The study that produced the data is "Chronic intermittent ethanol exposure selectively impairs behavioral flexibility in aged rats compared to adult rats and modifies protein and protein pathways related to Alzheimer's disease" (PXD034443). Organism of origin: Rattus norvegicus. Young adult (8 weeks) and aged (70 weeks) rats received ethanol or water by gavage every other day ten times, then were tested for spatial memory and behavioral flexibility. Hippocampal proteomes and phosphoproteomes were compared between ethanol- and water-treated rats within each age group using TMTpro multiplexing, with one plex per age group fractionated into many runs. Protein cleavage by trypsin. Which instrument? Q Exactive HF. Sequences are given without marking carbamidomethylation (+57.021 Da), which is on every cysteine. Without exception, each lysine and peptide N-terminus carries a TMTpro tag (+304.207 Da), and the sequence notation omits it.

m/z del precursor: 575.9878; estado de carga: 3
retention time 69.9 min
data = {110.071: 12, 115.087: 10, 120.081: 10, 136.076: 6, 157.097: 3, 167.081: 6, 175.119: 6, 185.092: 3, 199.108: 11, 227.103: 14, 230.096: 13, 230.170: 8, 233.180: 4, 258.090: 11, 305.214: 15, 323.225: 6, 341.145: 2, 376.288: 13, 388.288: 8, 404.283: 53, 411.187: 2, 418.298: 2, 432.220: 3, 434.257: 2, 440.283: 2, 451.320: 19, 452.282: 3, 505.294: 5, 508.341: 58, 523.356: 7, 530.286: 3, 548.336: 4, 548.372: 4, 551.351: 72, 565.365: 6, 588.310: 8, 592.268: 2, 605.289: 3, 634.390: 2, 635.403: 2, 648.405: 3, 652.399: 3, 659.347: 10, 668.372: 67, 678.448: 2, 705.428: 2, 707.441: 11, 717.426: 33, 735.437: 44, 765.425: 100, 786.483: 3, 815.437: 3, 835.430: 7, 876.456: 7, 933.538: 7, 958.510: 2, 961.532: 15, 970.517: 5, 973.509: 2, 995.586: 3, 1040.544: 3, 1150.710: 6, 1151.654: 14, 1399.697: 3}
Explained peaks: 120.081 [immonium F]; 157.097 [int(PS-CO)]; 167.081 [int(PS-H2O)]; 185.092 [int(PS)]; 199.108 [int(PE-CO)]; 227.103 [int(PE)]; 230.096 [int(PC-CO)]; 258.090 [int(PC)]; 305.214 [whole tag]; 376.288 [a(1)]; 404.283 [b(1)]; 411.187 [int(PSPE)]; 451.320 [y(1)]; 508.341 [y(2)]; 523.356 [a(2)]; 551.351 [b(2)]; 588.310 [y(8)^2+]; 648.405 [b(3)]; 668.372 [y(3)]; 707.441 [a(4)]; 717.426 [b(4)-H2O]; 735.437 [b(4)]; 765.425 [y(4)]; 876.456 [y(5)-H2O]; 933.538 [a(6)]; 961.532 [b(6)]; 973.509 [y(6)-H2O]
Interpretation: VFPSPEPCGK
Confidence: 99%
Modified residues: only the fixed ones | Neutral mass: 1724.942 Da | Order not shown by the fragments: P5-E6